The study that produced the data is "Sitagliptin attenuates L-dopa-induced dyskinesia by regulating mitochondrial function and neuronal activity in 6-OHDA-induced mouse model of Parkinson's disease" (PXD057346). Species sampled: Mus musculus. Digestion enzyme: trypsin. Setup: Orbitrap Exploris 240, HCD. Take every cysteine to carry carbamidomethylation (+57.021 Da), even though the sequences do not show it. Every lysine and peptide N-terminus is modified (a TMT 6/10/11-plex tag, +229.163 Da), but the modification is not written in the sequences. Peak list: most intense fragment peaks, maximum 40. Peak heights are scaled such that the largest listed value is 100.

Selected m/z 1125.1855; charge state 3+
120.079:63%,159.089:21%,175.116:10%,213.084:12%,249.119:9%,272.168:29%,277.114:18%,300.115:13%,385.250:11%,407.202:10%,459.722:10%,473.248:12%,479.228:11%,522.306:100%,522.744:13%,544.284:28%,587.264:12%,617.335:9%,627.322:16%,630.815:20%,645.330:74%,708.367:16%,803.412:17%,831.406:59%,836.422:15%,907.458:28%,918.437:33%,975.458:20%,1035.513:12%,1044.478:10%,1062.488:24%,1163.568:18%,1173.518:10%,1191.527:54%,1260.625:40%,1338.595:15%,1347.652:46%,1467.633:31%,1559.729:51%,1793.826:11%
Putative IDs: {"GGEATWSGSEFEISFPDSPGAQAQADHLPR": 0.99}
Modifications: only the fixed ones
Error: -14.9 ppm
Source protein: Golgi reassembly-stacking protein 1 (Gorasp1, Q91X51)
Position in protein: 359-388
Species: Mus musculus
Measured neutral mass: 3372.535 Da
Explained peaks: 522.306: y4, 645.330: b5, 120.079: imm F, 831.406: b6, 1191.527: b10, 1559.729: y15, 1347.652: y13, 1260.625: y12, 918.437: b7, 1467.633: b12, 272.168: y2, 544.284: b4, 907.458: y8, 1062.488: b9, 159.089: imm W, 975.458: b8, 630.815: y12^2, 277.114: internal-EF, 1163.568: y11, 803.412: a6, 627.322: b5-H2O, 708.367: y6, 836.422: y7, 1338.595: b11, 300.115: internal-PDS, 473.248: b3, 213.084: internal-PD, 1035.513: y9, 385.250: y3, 1793.826: y17, 1173.518: b10-H2O, 1044.478: b9-H2O, 175.116: y1, 617.335: a5, 249.119: internal-EF-CO